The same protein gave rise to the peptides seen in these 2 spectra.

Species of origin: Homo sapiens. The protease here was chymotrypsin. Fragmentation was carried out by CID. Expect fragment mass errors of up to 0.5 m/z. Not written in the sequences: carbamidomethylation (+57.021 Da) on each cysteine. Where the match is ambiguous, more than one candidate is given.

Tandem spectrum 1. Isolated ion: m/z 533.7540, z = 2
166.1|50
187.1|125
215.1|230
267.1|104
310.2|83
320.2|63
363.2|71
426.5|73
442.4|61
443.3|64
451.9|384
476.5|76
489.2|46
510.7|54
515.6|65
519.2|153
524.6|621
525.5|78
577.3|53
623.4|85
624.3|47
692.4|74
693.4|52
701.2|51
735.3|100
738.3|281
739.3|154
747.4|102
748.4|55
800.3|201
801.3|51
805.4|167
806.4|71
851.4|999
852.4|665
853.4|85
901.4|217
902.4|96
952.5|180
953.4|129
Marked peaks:
524.6,parent-H2O²⁺
901.4,b8
800.3,b7
187.1,b2-H2O
267.1,y2
747.4,y6
902.4,b8 iso1
320.2,b3
748.4,y6 iso1
801.3,b7 iso1
701.2,b6
166.1,y1
Possible sequences:
  FGDPHFVTF, probability 99%

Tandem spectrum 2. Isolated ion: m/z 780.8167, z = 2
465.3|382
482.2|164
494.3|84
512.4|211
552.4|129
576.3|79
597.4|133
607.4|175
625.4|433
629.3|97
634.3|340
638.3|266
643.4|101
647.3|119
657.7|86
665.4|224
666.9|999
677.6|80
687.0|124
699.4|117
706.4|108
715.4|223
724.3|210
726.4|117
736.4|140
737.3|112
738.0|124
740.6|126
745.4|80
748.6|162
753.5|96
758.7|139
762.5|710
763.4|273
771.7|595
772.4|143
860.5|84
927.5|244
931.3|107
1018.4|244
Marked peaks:
666.9,y12²⁺
771.7,parent-H2O²⁺
634.3,y6
638.3,y11²⁺
1018.4,y9
927.5,b8
724.3,y13²⁺
931.3,y8
Possible sequences:
  LDGPCSCHPTCSGL, probability 99%

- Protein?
  Sushi domain-containing protein 2 (SUSD2, Q9UGT4).

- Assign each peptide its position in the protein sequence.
  LDGPCSCHPTCSGL (38-51), FGDPHFVTF (450-458).

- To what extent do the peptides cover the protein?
  In residues: 23 of 822, or 3%.